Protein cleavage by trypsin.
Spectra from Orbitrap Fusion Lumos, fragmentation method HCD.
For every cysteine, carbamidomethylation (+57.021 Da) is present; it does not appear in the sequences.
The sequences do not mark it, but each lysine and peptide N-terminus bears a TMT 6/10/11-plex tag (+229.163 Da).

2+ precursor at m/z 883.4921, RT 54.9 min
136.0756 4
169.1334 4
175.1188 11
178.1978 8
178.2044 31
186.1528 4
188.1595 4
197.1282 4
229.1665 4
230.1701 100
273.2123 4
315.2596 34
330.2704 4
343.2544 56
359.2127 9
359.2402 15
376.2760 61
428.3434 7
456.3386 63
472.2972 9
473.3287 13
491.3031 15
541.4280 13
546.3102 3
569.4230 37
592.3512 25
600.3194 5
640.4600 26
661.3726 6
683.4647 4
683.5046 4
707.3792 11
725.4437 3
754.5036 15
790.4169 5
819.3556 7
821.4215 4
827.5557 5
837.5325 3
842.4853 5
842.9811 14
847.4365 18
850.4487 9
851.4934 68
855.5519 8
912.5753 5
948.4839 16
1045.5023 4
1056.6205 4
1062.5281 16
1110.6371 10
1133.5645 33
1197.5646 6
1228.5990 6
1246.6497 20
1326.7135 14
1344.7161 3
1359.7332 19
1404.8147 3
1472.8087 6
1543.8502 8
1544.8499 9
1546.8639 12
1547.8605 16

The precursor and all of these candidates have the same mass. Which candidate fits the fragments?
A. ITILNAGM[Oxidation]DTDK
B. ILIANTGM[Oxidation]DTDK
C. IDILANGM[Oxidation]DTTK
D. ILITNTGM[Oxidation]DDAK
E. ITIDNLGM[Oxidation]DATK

Candidate B.

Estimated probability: 0.99
Peaks accounted for:
- 230.17: cleaved tag
- 315.26: a1
- 343.25: b1
- 376.28: y1
- 428.34: a2
- 456.34: b2
- 491.30: y2
- 541.43: a3
- 569.42: b3
- 592.35: y3
- 640.46: b4
- 707.38: y4
- 754.50: b5
- 790.42: y5-CH4SO
- 827.56: a6
- 837.53: b6-H2O
- 847.44: y6-CH4SO
- 851.49: prec-CH4SO²⁺
- 855.55: b6
- 912.58: b7
- 948.48: y7-CH4SO
- 1062.53: y8-CH4SO
- 1110.64: b9-CH4SO
- 1133.56: y9-CH4SO
- 1197.56: y9
- 1246.65: y10-CH4SO
- 1326.71: b11-CH4SO
- 1359.73: y11-CH4SO